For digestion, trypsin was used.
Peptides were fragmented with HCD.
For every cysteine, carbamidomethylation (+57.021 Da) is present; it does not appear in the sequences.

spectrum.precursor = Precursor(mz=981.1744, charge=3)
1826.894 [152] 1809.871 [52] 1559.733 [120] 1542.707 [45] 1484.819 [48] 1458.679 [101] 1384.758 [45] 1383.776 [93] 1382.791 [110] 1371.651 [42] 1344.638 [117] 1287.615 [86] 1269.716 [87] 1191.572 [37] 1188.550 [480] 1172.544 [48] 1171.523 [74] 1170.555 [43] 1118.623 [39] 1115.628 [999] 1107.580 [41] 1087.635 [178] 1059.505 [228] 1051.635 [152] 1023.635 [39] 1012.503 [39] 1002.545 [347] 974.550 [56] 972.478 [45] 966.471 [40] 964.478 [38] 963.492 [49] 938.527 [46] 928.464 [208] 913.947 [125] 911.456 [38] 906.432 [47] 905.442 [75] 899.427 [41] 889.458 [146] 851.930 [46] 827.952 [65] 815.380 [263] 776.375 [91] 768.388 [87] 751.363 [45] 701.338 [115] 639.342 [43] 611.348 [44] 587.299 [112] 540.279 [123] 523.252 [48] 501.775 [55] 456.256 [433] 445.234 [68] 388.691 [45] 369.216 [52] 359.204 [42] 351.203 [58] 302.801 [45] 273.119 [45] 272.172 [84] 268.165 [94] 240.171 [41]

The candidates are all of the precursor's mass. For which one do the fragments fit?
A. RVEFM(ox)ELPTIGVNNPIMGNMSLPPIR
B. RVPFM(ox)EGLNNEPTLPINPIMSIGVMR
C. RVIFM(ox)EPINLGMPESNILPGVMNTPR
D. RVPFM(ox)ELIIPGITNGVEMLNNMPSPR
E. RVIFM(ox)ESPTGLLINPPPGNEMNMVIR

Best fit: D
Matching b and y ions: 0 for A, 3 for B, 5 for C, 24 for D and 0 for E.

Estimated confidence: firm
Explained peaks: {"272.17": "y2 +PR", "359.20": "y3 +S", "456.26": "y4 +P", "587.30": "y5 +M", "701.34": "y6 +N", "815.38": "y7 +N", "928.46": "y8 +L", "1059.51": "y9 +M", "1188.55": "y10 +E", "1287.62": "y11 +V", "1344.64": "y12 +G", "1458.68": "y13 +N", "1559.73": "y14 +T", "1826.89": "y17 +PGI", "913.95": "y17++", "776.38": "b6", "388.69": "b6++", "889.46": "b7 +L", "445.23": "b7++", "1002.55": "b8 +I", "501.78": "b8++", "1115.63": "b9 +I", "1382.79": "b12 +PGI", "827.95": "b15++ +TNG", "1171.52": "y10-NH3", "1542.71": "y14-NH3", "1809.87": "y17-NH3", "905.44": "y17-NH3++", "1051.64": "b9-CH4SO", "974.55": "a8", "1087.64": "a9", "268.17": "IPG internal", "273.12": "TNG internal", "369.22": "PGIT internal", "540.28": "PGITNG internal"}